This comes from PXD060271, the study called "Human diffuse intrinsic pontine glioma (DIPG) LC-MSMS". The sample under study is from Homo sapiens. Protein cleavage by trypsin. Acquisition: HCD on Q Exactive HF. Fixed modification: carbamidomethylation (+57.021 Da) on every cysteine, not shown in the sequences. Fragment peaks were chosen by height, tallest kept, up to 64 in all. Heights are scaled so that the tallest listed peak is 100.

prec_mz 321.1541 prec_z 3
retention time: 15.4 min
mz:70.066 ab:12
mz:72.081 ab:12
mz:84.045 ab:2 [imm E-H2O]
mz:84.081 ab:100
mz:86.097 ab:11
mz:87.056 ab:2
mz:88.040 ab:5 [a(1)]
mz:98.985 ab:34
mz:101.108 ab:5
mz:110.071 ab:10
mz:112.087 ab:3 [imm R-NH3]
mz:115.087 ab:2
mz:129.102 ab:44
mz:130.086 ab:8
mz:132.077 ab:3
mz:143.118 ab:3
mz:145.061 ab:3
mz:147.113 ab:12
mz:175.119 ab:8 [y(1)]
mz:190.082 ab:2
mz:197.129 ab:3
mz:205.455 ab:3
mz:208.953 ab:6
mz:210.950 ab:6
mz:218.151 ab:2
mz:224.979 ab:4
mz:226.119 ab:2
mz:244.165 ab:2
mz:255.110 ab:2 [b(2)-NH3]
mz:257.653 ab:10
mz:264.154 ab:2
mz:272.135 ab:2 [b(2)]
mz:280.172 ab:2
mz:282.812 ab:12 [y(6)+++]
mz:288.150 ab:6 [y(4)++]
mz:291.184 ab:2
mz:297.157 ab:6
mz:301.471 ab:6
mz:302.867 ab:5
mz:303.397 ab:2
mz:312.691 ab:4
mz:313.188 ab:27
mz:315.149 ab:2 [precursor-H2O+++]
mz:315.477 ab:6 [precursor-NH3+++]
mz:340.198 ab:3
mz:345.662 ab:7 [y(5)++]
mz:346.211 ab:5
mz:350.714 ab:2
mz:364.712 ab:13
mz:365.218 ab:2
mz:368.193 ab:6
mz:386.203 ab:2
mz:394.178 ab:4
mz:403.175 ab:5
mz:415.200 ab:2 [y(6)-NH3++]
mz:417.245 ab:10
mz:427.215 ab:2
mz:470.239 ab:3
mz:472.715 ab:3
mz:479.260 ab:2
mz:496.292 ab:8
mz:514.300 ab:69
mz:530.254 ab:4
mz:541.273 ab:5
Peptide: DRDREDR
Reliability: 0.85
Alternative assignments: none
Molecular formula: C35H60N16O16
Calculated monoisotopic mass: 960.4373 Da
Intensity explained: 10%
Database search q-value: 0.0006
Protein's organism: Homo sapiens